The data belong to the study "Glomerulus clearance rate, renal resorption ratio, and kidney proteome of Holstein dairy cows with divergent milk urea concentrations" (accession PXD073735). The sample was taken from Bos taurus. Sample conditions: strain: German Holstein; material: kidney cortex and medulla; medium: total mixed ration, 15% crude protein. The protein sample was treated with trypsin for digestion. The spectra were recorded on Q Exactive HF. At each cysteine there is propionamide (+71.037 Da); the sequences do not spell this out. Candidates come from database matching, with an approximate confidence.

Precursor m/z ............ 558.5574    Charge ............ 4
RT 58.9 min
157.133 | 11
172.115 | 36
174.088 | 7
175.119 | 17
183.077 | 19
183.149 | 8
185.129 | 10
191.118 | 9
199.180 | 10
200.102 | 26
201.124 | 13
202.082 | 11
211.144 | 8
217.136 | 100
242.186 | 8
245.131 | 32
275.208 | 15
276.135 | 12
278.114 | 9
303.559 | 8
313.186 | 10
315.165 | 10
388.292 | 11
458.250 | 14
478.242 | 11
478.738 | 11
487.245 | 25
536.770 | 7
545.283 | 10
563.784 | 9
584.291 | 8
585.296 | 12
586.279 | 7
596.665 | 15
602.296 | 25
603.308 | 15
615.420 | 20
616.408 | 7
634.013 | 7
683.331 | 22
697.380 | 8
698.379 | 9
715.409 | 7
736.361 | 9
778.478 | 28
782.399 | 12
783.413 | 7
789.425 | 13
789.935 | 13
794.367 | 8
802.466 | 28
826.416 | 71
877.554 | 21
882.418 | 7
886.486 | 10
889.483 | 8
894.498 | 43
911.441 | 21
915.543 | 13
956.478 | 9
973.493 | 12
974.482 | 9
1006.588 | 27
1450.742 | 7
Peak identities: 275.208 (y2 +KK); 388.292 (y3 +I); 615.420 (y5 +NI); 778.478 (y6 +Y); 877.554 (y7 +V); 1006.588 (y8 +E); 789.425 (y13^2); 894.498 (y15^2 +PL); 596.665 (y15^3); 245.131 (b2 +ML); 563.784 (b10^2); 217.136 (a2); 313.186 (int. LAQ); 683.331 (int. PLKDND)
Interpretation: MLAQPLKDNDVEVYNIIKK
P(correct): 99%
Mods: none
Theoretical neutral mass: 2230.2031 Da
Precursor error: -1.2 ppm
Explained intensity: 36%
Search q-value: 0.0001
From protein: Serine hydroxymethyltransferase, cytosolic (SHMT1, Q5E9P9)
Position in protein: 21-39
Species: Bos taurus
Order not fixed by the main ion series: M1-L2, A3-Q4, P5-L6, K7-D10, N15-I16